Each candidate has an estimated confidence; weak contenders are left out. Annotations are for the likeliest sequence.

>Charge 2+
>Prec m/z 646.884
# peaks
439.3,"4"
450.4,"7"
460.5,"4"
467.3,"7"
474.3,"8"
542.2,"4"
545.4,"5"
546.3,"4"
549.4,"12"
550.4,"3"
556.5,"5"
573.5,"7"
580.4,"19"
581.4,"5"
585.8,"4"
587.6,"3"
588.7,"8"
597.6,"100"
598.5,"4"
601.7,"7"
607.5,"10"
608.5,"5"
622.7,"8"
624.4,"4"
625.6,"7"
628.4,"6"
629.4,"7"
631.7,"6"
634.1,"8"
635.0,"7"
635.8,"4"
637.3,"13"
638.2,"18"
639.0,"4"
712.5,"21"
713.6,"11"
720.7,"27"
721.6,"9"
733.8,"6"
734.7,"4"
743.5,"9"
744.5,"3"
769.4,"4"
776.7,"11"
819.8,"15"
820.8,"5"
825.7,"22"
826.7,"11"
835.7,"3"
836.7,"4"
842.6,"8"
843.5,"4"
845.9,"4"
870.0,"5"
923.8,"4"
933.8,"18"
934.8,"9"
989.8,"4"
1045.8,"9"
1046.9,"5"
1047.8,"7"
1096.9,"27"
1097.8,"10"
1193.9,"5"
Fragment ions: 460.5 -> y4, 556.5 -> b5-17, 573.5 -> b5, 597.6 -> y10^2+, 607.5 -> y5, 608.5 -> y5 iso1, 638.2 -> prec-18^2+, 720.7 -> y6, 721.6 -> y6 iso1, 819.8 -> y7, 820.8 -> y7 iso1, 933.8 -> y8, 1047.8 -> b9, 1096.9 -> y9, 1097.8 -> y9 iso1, 1193.9 -> y10
Possible peptides:
1) VPYNVLFTIVK (prob. 0.99)
PTMs: none
Molecular formula: C64H101N13O15
Theoretical neutral mass: 1291.7540 Da
Explained intensity: 44%
Cleavages seen: 8 of 10
Precursor neutral mass: 1291.753 Da

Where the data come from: The sample was obtained from Selaginella moellendorffii. Sample details: run type: fraction series; material: green tissue; extract: native protein extract, size exclusion chromatography; fraction: SEC fraction 20. The peptides come from proteins digested with trypsin. Measured on Orbitrap Fusion Lumos. MS2 resolution: low (0.5 m/z tolerance).